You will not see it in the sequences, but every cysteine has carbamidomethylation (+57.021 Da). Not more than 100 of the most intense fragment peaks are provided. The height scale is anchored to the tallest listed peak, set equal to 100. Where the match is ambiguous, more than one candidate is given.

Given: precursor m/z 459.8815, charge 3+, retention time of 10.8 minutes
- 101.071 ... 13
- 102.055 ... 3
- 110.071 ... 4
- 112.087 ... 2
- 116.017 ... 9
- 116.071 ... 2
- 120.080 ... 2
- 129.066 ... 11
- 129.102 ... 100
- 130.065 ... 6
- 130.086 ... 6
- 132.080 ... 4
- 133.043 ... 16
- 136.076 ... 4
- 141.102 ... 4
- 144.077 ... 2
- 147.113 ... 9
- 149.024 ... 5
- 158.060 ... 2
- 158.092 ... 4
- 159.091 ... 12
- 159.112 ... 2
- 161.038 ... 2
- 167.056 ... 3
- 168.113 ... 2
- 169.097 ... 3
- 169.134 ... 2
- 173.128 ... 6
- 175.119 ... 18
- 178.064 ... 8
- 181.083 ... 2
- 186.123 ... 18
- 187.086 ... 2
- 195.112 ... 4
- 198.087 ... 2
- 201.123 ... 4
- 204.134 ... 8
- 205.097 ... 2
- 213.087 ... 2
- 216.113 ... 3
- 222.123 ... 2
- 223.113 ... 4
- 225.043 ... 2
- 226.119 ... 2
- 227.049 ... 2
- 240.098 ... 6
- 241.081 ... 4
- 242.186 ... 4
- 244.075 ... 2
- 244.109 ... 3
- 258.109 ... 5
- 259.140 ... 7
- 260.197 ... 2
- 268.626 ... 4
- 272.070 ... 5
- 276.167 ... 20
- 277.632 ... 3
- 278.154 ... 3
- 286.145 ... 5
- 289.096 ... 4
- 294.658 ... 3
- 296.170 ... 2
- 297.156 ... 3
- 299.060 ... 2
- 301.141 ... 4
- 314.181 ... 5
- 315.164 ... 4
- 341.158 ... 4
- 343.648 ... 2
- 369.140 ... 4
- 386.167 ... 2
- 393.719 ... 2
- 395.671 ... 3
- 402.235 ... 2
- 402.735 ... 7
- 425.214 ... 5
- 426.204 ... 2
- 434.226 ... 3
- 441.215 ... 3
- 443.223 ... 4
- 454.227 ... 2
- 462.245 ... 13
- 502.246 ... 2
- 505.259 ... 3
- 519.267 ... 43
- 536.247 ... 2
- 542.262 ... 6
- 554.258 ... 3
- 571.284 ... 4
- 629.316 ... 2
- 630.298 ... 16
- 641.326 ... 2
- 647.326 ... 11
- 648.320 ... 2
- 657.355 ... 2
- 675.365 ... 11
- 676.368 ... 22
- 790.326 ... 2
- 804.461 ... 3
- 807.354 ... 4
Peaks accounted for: {"y1 +R": 175.119, "y2 +T": 276.167, "y3 +W": 462.245, "y4 +G": 519.267, "y5 +Q": 647.326, "y6 +C": 807.354, "b2 +GK": 186.123, "b3 +Q": 314.181, "b4 +E": 443.223, "b5 +Q": 571.284, "b5²⁺": 286.145, "y1-NH3": 158.092, "y2-NH3": 259.140, "y3-NH3²⁺": 223.113, "y5-H2O": 629.316, "y5-NH3": 630.298, "y5-H2O²⁺": 315.164, "y6-NH3": 790.326, "y6-NH3²⁺": 395.671, "b2-H2O": 168.113, "b2-NH3": 169.097, "b3-H2O": 296.170, "b3-NH3": 297.156, "b4-H2O": 425.214, "b5-NH3": 554.258, "b5-NH3²⁺": 277.632, "internal QEQ": 386.167, "Imm-Q": 101.071, "Imm-E": 102.055, "Imm-R-NH3": 112.087, "Imm-C(cam)": 133.043, "Imm-W": 159.091}
Possible identities: {"GKQEQCQGWTR": 0.98}
Modified residues: only the fixed ones
Monoisotopic mass: 1376.6255 Da
Precursor error: -2.1 ppm
Explained intensity: 41%
Cleavages seen: 9 of 10
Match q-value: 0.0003
Protein match: Apolipoprotein F (APOF, B5X1J5)
Location: 228-238
Taxon: Salmo salar
Observed mass: 1376.623 Da

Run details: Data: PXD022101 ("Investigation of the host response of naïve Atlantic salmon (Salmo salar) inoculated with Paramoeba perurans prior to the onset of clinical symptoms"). This sample is of Salmo salar origin. The sample: material: blood serum. Peptides were generated by digestion with trypsin. Spectra were acquired by HCD fragmentation; the instrument was Q Exactive.